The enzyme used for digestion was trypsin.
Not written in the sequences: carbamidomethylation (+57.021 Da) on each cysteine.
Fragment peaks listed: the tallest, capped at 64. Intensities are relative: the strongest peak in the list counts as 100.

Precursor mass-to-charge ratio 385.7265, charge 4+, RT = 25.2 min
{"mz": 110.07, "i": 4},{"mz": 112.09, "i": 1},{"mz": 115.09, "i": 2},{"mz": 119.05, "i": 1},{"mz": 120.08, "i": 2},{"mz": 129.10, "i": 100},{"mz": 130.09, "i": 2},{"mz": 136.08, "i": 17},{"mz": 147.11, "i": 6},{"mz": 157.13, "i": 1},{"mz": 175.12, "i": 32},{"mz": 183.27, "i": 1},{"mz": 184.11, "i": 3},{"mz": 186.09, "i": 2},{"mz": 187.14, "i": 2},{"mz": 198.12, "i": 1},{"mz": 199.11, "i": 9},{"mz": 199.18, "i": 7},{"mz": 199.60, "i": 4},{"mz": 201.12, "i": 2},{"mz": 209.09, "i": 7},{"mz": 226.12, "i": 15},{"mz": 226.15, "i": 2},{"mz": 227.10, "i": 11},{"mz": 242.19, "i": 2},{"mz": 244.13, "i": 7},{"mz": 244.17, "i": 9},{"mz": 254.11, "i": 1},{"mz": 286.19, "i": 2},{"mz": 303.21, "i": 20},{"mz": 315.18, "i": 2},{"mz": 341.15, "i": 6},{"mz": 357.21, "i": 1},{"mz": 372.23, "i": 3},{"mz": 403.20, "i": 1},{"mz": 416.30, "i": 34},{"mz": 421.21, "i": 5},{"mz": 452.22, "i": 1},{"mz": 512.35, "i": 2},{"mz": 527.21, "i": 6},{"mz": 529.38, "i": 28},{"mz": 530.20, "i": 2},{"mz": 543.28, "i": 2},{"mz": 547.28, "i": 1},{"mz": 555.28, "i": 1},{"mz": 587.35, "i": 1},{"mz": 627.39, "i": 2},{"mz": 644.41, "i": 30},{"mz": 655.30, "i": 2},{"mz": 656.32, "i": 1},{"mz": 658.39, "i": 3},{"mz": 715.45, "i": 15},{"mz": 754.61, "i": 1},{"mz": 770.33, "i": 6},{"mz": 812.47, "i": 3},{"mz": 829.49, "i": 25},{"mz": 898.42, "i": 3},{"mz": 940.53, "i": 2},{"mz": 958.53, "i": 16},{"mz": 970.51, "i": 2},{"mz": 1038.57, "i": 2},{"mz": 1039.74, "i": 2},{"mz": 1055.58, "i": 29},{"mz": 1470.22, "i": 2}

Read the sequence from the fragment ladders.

Precursor (4+) at m/z 385.7265: neutral mass 1538.877 Da.

y series, read from the C-terminus, starting from water plus a proton (19.018):
y1 175.12: +156.10 = R
y2 303.21: +128.09 = K
y3 416.30: +113.09 = L/I
y4 529.38: +113.08 = L/I
y5 644.41: +115.03 = D
y6 715.45: +71.04 = A
y7 829.49: +114.04 = N
y8 958.53: +129.04 = E
y9 1055.58: +97.05 = P
What is left from the last y ion to MH+: 484.30 = residues left unassigned

Reading the b ions from the N-terminus, with a proton (1.007) as the start:
b2 242.19: +241.18 = a gap that could be K + L/I
b3 357.21: +115.02 = D

b 357.21 plus y 1055.58 differs from the neutral mass plus two protons by 128.10 = K

Putting the steps together: (241.18 Da)DKPENADLLKR. This is not a full sequence. Mass does not tell L from I, so L stands for either.

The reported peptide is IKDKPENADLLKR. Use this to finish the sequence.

241.18 Da is IK, whose residues add up to 241.179.
Calculated mass 1538.878 Da; observed 1538.877 Da.

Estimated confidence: firm
Assignments: 175.12 -> y1 +R; 303.21 -> y2 +K; 416.30 -> y3 +L; 529.38 -> y4 +L; 644.41 -> y5 +D; 715.45 -> y6 +A; 829.49 -> y7 +N; 958.53 -> y8 +E; 1055.58 -> y9 +P; 242.19 -> b2 +IK; 357.21 -> b3 +D; 286.19 -> y2-17; 512.35 -> y4-17; 627.39 -> y5-17; 812.47 -> y7-17; 186.09 -> int. NA; 199.11 -> int. PE-28; 209.09 -> int. PE-18; 226.15 -> int. KP; 227.10 -> int. PE; 244.13 -> int. KD; 341.15 -> int. PEN; 372.23 -> int. KDK; 527.21 -> int. PENAD; 112.09 -> Imm-R-17